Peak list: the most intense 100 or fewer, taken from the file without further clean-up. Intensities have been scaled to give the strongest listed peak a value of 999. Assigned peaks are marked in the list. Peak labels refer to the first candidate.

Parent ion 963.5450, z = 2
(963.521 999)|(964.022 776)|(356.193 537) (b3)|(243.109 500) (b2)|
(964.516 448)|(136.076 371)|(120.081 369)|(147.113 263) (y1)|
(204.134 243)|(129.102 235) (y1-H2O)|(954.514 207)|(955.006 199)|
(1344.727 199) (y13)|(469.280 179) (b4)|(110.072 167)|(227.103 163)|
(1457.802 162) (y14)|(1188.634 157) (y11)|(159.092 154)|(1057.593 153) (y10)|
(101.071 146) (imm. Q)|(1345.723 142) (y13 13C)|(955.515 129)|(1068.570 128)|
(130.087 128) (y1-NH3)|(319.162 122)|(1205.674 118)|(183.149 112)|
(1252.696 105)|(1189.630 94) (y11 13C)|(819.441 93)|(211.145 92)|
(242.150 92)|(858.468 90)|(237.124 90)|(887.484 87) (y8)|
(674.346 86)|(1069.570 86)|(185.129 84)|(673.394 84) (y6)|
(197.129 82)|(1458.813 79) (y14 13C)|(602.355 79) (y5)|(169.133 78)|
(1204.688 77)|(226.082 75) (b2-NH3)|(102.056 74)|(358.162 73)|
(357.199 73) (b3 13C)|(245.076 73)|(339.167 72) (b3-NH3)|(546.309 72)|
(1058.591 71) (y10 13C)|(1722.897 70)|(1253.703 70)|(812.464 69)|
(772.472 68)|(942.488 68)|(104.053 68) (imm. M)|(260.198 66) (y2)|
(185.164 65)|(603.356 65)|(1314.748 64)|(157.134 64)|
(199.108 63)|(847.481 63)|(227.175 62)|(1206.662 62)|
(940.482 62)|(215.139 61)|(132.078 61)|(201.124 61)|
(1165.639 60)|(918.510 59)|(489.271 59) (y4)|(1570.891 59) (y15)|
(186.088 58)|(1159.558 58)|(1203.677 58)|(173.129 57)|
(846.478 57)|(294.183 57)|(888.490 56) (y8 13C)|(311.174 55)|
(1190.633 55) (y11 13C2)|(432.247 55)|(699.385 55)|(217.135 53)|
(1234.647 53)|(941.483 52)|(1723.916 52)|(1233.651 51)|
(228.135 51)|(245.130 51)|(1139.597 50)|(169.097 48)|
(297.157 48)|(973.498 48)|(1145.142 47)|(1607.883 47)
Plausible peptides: {"NQLILGVMGIDVALNDIK": 0.99}
Modified residues: none
Calculated mass: 1925.0656 Da
Precursor mass error: +5.1 ppm
Bonds covered: 12 of 17
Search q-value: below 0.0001
Source protein: Voltage-dependent calcium channel subunit alpha-2/delta-2 (Cacna2d2, Q6PHS9)
Residues: 521-538
Organism: Mus musculus
Measured neutral mass: 1925.075 Da
Residues the ladder does not order: N1-Q2, G6-V7, G9-I10, D11-V12, N15-D16

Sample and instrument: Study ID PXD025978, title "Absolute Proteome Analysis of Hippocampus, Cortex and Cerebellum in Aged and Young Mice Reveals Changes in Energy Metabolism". The sample derives from Mus musculus. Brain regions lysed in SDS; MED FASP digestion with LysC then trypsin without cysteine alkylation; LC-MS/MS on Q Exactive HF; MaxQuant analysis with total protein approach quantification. Experimental condition: strain: C57BL/10J; extract: SDS lysate, MED FASP LysC and trypsin digest. Peptides were generated by digestion with trypsin. Data were collected with HCD fragmentation on Q Exactive HF.